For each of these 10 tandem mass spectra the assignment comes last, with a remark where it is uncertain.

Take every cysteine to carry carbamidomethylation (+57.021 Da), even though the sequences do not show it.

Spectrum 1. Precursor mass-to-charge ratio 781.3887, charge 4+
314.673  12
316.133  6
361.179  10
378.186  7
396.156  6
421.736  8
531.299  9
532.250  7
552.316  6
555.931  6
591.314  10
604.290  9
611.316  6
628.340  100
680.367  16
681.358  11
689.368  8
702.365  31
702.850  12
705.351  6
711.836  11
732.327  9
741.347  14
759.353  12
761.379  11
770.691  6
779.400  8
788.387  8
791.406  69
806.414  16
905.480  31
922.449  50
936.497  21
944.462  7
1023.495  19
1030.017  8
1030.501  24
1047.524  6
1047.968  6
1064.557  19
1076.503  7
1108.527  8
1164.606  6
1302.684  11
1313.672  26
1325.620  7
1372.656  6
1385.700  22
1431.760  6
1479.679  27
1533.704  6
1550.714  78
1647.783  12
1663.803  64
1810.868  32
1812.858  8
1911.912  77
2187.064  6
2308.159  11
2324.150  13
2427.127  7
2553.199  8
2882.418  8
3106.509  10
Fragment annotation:
1479.679: y12
1550.714: y13
1663.803: y14
1810.868: y15
604.290: y15+++
1911.912: y16
2187.064: y18
944.462: y23+++
552.316: b4
680.367: b5
936.497: b7
1064.557: b8
1533.704: y13-NH3
2553.199: y21-H2O
791.406: b6-NH3
905.480: b15-H2O++
532.250: int. FQQQ
Ranking: {"YKLFQQQQFTFIAALEHCRENAHDK": "90%"}
Molecular formula: C140H208N40O40S; Precursor error: +2.1 ppm; Share of listed intensity explained: 44%; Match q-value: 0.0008; Observed mass: 3121.526 Da; Order not fixed by the main ion series: Y1-K2, L3-F4, A14-K25

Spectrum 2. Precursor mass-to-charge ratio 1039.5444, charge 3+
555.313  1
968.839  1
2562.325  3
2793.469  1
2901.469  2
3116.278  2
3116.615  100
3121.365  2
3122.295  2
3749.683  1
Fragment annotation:
2562.325: y26
2901.469: y29
555.313: b5
3116.615: p
Ranking: {"SKPELPPGLSPEATTPVTPSRPEGGETGLSK": "60%"}
Observed mass: 3115.611 Da

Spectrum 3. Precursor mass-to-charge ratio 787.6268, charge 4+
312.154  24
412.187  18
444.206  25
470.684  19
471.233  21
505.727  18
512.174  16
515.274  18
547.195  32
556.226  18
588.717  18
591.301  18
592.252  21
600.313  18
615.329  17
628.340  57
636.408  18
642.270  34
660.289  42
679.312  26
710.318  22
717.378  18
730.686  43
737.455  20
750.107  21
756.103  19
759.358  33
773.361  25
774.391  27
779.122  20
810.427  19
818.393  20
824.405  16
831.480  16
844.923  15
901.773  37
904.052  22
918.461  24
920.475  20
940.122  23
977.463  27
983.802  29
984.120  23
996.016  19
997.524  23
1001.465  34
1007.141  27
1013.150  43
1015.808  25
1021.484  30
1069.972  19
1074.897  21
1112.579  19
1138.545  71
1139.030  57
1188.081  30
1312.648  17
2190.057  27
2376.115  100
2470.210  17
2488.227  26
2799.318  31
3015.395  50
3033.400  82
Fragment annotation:
997.524: y8
1112.579: y9
1021.484: y17++
1138.545: y19++
759.358: y19+++
1188.081: y20++
2488.227: y21
901.773: y23+++
940.122: y24+++
660.289: b6
773.361: b7
679.312: b18+++
717.378: y12-NH3++
2470.210: y21-H2O
312.154: b3-H2O
642.270: b6-H2O
444.206: int. DSQI
Ranking: {"ISEDSQIVSFDDHSHPIQDTCTYILVK": "90%"}
Molecular formula: C137H211N35O48S; Precursor error: -2.7 ppm; Share of listed intensity explained: 28%; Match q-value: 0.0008; Observed mass: 3146.478 Da; Order not fixed by the main ion series: I1-E3, S5-Q6, S9-F10, D11-Q18, T20-K27

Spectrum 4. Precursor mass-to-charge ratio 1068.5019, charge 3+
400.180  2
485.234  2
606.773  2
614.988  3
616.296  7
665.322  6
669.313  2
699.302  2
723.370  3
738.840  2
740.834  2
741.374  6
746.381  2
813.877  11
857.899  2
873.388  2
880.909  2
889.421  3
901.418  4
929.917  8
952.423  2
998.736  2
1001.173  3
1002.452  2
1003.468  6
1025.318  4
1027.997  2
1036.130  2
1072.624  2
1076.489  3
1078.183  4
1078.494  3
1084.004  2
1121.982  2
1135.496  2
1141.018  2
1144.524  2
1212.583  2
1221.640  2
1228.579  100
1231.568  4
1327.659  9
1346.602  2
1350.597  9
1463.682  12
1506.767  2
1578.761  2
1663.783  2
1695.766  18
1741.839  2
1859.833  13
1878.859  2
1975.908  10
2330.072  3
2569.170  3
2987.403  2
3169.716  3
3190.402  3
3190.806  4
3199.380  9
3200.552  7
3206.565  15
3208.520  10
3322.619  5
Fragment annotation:
889.421: y7
1003.468: y8
1228.579: y10
1327.659: y11
400.180: b4
741.374: b7
901.418: b8
1350.597: b12
1463.682: b13
1975.908: b17
723.370: b7-H2O
1695.766: b15-H2O
1859.833: b16-NH3
Ranking: {"SQPSLDLCSYQALYSYVPQNDDELELR": "90%"}
Molecular formula: C139H211N35O50S; Precursor error: +2.3 ppm; Share of listed intensity explained: 52%; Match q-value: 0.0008; Observed mass: 3202.484 Da; Order not fixed by the main ion series: S1-S4, L5-L7, S9-A12, Y14-Y16, P18-Q19, D21-R27

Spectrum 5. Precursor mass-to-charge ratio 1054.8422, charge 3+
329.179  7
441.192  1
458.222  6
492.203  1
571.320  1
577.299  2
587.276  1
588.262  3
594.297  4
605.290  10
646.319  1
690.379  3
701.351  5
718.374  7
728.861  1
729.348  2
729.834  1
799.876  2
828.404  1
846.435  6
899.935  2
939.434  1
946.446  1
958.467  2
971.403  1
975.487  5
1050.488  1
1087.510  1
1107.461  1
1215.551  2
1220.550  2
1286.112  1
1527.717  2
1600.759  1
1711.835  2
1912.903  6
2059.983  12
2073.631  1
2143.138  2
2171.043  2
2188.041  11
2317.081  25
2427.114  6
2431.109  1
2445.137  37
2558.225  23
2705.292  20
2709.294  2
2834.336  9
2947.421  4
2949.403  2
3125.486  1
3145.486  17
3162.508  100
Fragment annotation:
594.297: y6
1107.461: y10
1220.550: y11
1527.717: y14
799.876: y15++
1711.835: y16
899.935: y17++
1912.903: y18
2059.983: y19
2188.041: y20
2317.081: y21
2445.137: y22
2558.225: y23
2705.292: y24
2834.336: y25
2947.421: y26
329.179: b3
458.222: b4
605.290: b5
718.374: b6
846.435: b7
975.487: b8
2427.114: y22-H2O
441.192: b4-NH3
587.276: b5-H2O
588.262: b5-NH3
701.351: b6-NH3
958.467: b8-NH3
577.299: a5
690.379: a6
3162.508: p
Ranking: {"TNLEFLQEQFNSIAAHVLHCTDSGFGAR": "99%"}
Molecular formula: C138H208N40O44S; Precursor error: +1.9 ppm; Share of listed intensity explained: 87%; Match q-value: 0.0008; Observed mass: 3161.505 Da; Order not fixed by the main ion series: T1-N2, A15-V17, H19-D22, S23-R28

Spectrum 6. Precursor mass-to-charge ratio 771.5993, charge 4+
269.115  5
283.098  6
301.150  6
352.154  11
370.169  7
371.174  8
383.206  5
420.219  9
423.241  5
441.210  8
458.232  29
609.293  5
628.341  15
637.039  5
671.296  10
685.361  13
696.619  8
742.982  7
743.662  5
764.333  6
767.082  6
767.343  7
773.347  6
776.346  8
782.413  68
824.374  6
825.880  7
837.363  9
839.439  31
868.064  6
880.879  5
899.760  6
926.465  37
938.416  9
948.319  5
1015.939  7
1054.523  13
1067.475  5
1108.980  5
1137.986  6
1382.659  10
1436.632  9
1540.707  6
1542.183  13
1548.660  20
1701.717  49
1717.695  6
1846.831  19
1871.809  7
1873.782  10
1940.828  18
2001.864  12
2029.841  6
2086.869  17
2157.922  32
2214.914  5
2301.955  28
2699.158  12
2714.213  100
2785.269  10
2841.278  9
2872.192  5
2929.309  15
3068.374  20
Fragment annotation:
839.439: y7
420.219: y7++
926.465: y8
441.210: y11+++
1436.632: y12
2001.864: y17
2841.278: y24
824.374: b14++
2157.922: b18
1548.660: y13-NH3
1871.809: y16-NH3
764.333: b6-H2O
767.082: p-H2O++++
767.343: p-NH3++++
Ranking: {"ELELCHGRSLEHGEDHEESETSLAYR": "60%"}
Observed mass: 3082.368 Da

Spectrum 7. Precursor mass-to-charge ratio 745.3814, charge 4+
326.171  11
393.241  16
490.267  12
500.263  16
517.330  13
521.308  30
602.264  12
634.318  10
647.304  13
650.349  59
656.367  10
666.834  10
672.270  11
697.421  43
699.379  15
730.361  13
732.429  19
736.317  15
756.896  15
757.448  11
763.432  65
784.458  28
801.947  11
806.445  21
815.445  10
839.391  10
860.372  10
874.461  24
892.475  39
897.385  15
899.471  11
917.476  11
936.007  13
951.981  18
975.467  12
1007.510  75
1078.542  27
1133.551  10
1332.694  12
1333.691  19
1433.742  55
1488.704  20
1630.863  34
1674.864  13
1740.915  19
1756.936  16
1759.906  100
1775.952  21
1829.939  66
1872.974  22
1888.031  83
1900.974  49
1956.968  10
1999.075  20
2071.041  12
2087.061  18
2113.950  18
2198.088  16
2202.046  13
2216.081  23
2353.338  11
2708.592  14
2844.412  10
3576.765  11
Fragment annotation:
521.308: y4
650.349: y5
763.432: y6
892.475: y7
1007.510: y8
1078.542: y9
697.421: b6
784.458: b7
1332.694: b12
1433.742: b13
815.445: b15++
1829.939: b17
1900.974: b18
2087.061: b20
2216.081: b21
874.461: y7-H2O
756.896: b14-H2O++
1740.915: b16-H2O
2198.088: b21-H2O
1872.974: a18
326.171: int. PVE
Ranking: {"KLQDVLSPENAHTPVEAAADELEQFVK": "90%"}
Molecular formula: C131H208N34O45; Precursor error: -2.3 ppm; Share of listed intensity explained: 48%; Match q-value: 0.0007; Observed mass: 2977.496 Da; Order not fixed by the main ion series: K1-L6, P8-H12, P14-V15, E16-A17, Q24-K27

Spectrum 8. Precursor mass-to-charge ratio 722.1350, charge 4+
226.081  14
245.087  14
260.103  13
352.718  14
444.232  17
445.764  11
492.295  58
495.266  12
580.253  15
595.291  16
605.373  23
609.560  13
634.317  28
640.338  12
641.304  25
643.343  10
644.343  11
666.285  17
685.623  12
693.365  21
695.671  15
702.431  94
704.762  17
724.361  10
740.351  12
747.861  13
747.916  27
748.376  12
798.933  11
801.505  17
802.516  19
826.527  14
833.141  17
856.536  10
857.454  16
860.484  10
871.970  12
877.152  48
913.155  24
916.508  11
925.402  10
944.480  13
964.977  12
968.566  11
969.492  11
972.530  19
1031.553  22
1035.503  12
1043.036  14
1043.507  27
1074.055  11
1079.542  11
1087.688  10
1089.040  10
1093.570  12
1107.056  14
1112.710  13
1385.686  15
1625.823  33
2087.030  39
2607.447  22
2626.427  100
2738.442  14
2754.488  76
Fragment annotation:
492.295: y4
605.373: y5
702.431: y6
801.505: y7
916.508: y8
2626.427: y22
2754.488: y23
260.103: b2
695.671: b17+++
747.861: y13-NH3++
Ranking: {"MQLDRPFLIFIQDHTNDVPLFLGR": "60%", "MQLNRPFLIFIQDHTNDVPLFLGR as its M+1 isotope": "30%"}
Observed mass: 2884.511 Da

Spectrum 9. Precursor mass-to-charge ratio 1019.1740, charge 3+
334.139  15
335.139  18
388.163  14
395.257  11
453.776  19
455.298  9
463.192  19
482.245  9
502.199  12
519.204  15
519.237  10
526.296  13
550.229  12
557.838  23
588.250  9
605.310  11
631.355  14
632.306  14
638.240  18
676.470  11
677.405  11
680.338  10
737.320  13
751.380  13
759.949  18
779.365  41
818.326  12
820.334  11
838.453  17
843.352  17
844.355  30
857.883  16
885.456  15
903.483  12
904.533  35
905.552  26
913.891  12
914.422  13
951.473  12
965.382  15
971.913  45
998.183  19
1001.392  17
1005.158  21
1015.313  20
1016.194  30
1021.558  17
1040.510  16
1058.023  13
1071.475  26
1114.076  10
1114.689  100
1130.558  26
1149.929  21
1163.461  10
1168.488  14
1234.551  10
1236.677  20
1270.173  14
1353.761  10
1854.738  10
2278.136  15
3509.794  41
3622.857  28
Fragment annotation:
904.533: y8
1114.689: y10
557.838: y10++
779.365: b7
1071.475: b9
1234.551: b10
1353.761: y13-NH3
677.405: y13-NH3++
1130.558: y20-NH3++
502.199: b5-NH3
334.139: int. FAD
463.192: int. NYGQ
Ranking: {"GFADQFLYEYSSNYGQAPLPLLVAYTK": "60%"}
Observed mass: 3054.500 Da

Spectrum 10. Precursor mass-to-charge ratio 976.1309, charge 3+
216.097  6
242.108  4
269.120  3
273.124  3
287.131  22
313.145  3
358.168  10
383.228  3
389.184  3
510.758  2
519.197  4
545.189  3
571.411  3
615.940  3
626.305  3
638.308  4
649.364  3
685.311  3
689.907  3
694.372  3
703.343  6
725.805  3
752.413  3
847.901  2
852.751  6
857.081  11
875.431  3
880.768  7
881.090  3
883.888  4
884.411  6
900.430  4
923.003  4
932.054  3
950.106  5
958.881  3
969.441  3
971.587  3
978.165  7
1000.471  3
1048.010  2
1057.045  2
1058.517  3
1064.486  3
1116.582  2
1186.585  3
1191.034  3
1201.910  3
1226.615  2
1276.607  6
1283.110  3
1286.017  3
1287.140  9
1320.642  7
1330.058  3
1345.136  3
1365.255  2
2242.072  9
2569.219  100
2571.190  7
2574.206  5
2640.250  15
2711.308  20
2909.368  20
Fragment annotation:
1000.471: y16++
2242.072: y18
2569.219: y21
2640.250: y22
1320.642: y22++
2711.308: y23
216.097: b2
287.131: b3
358.168: b4
685.311: b7
1276.607: b22++
1048.010: y17-H2O++
269.120: b3-H2O
Ranking: {"TNAAPTEELWQLLDSLCQHQESVEK": "90%"}
Molecular formula: C125H196N34O45S; Precursor error: -3.6 ppm; Share of listed intensity explained: 49%; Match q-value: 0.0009; Observed mass: 2925.371 Da; Order not fixed by the main ion series: T1-N2, P5-E7, E8-L9, W10-S22, V23-K25

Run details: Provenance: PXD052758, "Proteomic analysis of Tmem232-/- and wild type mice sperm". organism=Mus musculus. Proteins were cut into peptides with trypsin. Acquisition was done on timsTOF Pro. Where isotope peaks gave a fragment's charge, it was converted to its singly charged m/z.